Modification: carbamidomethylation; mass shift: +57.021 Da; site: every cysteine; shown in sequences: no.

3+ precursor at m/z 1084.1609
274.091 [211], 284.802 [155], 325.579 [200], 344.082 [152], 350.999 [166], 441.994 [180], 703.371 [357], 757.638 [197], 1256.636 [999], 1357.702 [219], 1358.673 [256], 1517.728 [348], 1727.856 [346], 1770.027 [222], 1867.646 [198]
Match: ENSWLQGGACMSTTPLCTPDVLESSGPTVR, 0.60; or other, 0.40
Observed mass: 3249.461 Da
Peak identities: 703.37 -> y7+, 1256.64 -> y12+, 1357.70 -> y13+, 1517.73 -> y14+, 1727.86 -> y16+

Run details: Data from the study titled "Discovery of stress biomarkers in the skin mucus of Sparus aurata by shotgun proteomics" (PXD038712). The sample derives from Sparus aurata. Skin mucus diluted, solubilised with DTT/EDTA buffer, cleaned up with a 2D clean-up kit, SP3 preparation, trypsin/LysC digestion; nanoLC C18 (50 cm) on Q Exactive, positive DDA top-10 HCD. Sample conditions: material: skin mucus; treatment: hypoxia. Proteins were digested with trypsin. Spectra from Q Exactive.